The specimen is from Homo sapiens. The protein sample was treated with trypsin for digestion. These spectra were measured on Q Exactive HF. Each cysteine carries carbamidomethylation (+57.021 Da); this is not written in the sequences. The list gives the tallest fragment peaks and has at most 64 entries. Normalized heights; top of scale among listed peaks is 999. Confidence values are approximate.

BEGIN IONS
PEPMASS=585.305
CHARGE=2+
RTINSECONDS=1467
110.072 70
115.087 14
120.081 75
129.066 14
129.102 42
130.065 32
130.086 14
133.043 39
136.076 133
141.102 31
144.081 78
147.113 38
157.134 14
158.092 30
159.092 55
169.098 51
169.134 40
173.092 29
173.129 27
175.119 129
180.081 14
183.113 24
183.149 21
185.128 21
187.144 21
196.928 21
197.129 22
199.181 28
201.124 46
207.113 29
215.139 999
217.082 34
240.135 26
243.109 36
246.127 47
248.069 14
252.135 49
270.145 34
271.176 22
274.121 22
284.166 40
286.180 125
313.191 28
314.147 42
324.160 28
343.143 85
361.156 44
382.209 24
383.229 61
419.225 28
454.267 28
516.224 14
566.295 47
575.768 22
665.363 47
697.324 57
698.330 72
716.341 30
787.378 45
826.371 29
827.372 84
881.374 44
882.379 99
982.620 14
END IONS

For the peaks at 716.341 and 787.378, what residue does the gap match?
Gap 71.037: alanine (A), residue mass 71.037.

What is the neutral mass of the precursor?
1168.595 Da, i.e. (m/z − 1.00728) × 2.

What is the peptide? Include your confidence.
  LSCIGGQAPAPV (99%)

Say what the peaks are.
{"133.043": "imm C(cam)", "141.102": "internal AP-CO", "169.098": "internal AP", "173.129": "a2", "183.113": "b2-H2O", "197.129": "y2-H2O", "201.124": "b2", "215.139": "y2", "240.135": "internal APA", "243.109": "internal GGQ", "246.127": "internal CI-CO", "248.069": "internal SC", "274.121": "internal CI", "286.180": "y3", "314.147": "internal GGQA", "343.143": "b3-H2O", "361.156": "b3", "383.229": "y4", "454.267": "y5", "698.330": "b7-H2O", "716.341": "b7", "787.378": "b8"}

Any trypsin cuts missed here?
There are none.

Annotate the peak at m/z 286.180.
mz=286.180; ion=y3; description=the last 3 residues (APV), charge 1+